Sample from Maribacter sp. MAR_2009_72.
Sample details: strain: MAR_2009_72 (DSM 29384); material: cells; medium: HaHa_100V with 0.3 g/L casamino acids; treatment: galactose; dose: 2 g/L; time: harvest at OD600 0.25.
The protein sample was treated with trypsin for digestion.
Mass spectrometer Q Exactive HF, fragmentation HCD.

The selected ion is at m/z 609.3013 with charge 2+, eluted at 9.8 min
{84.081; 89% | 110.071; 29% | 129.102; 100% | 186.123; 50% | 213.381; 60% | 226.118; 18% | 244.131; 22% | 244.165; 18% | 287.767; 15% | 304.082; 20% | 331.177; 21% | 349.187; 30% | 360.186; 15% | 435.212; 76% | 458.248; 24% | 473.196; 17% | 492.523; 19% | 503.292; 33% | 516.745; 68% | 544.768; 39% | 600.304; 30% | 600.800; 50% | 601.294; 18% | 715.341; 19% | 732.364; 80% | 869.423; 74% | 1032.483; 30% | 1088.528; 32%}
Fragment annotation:
imm(K-NH3)	84.081
imm(H)	110.071
b2	186.123
b3-H2O	331.177
b3	349.187
y7++	435.212
y4	503.292
y8++	516.745
precursor-H2O++	600.304
y5-NH3	601.294
y6-NH3	715.341
y6	732.364
y7	869.423
y8	1032.483
Rank 1: GKYHNDLNTR (90%)
Modified residues: none
Formula: C51H80N18O17
Monoisotopic mass: 1216.5949 Da
Mass error: -5.6 ppm
Backbone bonds with an ion: 4 of 9
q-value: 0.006
Measured neutral mass: 1216.588 Da
Order not fixed by the main ion series: G1-K2, N5-D6, L7-R10